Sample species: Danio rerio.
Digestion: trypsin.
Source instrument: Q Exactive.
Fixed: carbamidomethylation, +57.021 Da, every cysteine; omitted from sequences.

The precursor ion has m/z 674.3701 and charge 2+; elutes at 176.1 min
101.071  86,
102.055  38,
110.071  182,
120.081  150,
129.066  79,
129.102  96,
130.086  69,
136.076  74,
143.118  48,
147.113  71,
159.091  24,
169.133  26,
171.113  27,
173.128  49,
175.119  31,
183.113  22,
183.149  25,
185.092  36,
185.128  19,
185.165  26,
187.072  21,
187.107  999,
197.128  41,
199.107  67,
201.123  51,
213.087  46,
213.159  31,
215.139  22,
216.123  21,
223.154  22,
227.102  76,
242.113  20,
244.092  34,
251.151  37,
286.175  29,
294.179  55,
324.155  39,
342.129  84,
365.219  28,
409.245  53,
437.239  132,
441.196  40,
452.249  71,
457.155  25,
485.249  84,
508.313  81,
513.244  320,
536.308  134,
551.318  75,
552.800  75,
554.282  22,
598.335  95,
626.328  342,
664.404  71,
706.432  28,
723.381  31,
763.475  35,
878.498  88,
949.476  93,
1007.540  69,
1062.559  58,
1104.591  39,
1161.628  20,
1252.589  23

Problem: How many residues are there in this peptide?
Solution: Residues: 12.

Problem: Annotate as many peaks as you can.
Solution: 187.107 (y2) | 626.328 (b5) | 513.244 (b4) | 110.071 (H immonium) | 120.081 (F immonium) | 536.308 (int(PPEIV)) | 437.239 (int(LPPE)) | 598.335 (a5) | 949.476 (b8) | 485.249 (a4) | 227.102 (int(PE)) | 199.107 (int(PE-CO)) | 1062.559 (b9) | 197.128 (int(VP)) | 324.155 (int(PPE)) | 102.055 (E immonium) | 251.151 (int(LH)) | 213.159 (int(IV)) | 723.381 (b6) | 286.175 (y3) | 185.165 (int(IV-CO)) | 169.133 (int(VP-CO)) | 223.154 (int(LH-CO)) | 1161.628 (b10)

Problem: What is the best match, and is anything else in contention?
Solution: DFLHLPPEIVPA (almost certain)

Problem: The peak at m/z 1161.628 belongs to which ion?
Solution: The ion b10 accounts for m/z 1161.628: the first 10 residues (DFLHLPPEIV), charge 1+.

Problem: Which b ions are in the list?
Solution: b4, b5, b6, b8, b9 and b10.